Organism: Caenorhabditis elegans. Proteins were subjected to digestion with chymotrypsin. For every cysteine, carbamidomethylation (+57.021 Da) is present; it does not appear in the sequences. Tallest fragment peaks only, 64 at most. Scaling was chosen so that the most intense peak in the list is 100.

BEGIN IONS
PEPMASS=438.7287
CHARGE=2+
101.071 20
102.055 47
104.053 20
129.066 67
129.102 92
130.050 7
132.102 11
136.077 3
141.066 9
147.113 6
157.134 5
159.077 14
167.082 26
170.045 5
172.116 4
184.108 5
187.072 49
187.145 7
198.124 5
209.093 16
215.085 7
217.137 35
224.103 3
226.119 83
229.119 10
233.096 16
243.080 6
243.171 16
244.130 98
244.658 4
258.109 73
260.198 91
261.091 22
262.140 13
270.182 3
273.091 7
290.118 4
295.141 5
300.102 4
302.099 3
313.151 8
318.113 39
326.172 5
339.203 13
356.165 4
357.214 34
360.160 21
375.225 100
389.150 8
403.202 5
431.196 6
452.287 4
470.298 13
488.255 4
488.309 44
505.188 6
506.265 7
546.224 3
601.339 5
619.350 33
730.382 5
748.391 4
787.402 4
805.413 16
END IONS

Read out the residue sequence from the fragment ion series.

Precursor: m/z 438.7287; charge: 2+; neutral mass: 875.443 Da.

y ladder as read from the C-terminus, with water plus a proton (19.018) as the base:
y1 132.102: +113.084 = L/I
y2 260.198: +128.096 = K
y3 375.225: +115.027 = D
y4 488.309: +113.084 = L/I
y5 619.350: +131.041 = M
y6 748.391: +129.041 = E
y7 805.413: +57.022 = G
The last y ion falls 71.04 short of MH+, which corresponds to A

The b series is read from the N-terminus and starts from a proton (1.007):
b? 129.066: +128.059 = perhaps Q, or A + G (order unknown)
b? 258.109: +129.043 = E
b? 389.150: +131.041 = M

Match = AGEMIDKL, mass (calc.) = 875.442 Da. The mass differences alone cannot distinguish L from I.

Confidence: 0.99
Fragment matches:
ion	m/z
a2	101.071
imm. E	102.055
imm. M	104.053
b2	129.066
y1	132.102
GE-CO internal	159.077
GE internal	187.072
ID internal	229.119
EM-CO internal	233.096
EM-H2O internal	243.080
y2-NH3	243.171
DK internal	244.130
y4++	244.658
b3	258.109
y2	260.198
EM internal	261.091
GEM-H2O internal	300.102
GEM internal	318.113
y3-H2O	357.214
MID internal	360.160
y3	375.225
b4	389.150
GEMI internal	431.196
y4-H2O	470.298
MIDK internal	488.255
y4	488.309
y5-H2O	601.339
y5	619.350
y6-H2O	730.382
y6	748.391
y7-H2O	787.402
y7	805.413